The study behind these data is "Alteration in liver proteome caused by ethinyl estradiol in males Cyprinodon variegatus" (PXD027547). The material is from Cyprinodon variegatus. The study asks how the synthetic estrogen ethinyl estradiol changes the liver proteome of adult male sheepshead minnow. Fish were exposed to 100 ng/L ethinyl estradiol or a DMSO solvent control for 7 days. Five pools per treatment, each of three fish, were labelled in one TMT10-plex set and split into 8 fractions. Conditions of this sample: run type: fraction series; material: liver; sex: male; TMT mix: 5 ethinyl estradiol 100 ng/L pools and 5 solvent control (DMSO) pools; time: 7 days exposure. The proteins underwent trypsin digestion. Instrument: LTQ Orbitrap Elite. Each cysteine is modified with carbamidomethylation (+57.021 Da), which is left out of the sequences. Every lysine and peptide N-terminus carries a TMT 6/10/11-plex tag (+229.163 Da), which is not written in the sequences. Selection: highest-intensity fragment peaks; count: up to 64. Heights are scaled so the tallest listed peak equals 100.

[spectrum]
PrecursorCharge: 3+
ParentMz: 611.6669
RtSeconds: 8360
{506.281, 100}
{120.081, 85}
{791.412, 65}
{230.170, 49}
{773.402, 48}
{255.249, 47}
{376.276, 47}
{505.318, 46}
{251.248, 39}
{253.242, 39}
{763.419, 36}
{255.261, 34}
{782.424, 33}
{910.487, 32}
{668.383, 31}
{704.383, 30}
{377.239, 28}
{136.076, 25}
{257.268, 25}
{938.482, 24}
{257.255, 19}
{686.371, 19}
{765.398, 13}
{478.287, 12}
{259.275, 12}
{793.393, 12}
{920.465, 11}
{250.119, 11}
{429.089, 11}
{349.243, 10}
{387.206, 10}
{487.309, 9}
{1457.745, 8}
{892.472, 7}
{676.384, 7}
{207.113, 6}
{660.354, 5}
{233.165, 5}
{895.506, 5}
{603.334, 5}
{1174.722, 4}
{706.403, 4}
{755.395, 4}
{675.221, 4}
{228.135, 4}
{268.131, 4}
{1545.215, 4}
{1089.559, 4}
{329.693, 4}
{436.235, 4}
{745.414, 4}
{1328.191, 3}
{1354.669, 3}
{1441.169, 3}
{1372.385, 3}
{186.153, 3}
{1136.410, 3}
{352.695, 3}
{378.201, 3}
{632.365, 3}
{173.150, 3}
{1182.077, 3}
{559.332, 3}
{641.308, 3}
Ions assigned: 376.28 y1+ +K, 505.32 y2+ +E, 668.38 y3+ +Y, 782.42 y4+ +N, 895.51 y5+ +I, 377.24 b1+ +F, 506.28 b2+ +E, 603.33 b3+ +P, 704.38 b4+ +T, 791.41 b5+ +S, 938.48 b6+ +F, 487.31 y2-H2O+, 765.40 y4-NH3+, 686.37 b4-H2O+, 773.40 b5-H2O+, 920.47 b6-H2O+, 349.24 a1+, 478.29 a2+, 676.38 a4+, 763.42 a5+, 910.49 a6+, 228.14 internal IN, 120.08 immonium F, 136.08 immonium Y, 230.17 intact tag
Proposed peptide: FEPTSFINYEK (confidence 99%)
Chemical formula: C81[13C]8H131N15[15N]2O24; Bonds covered: 10 of 10; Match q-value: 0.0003; Organism: Cyprinodon variegatus; Stretches of unproven order: none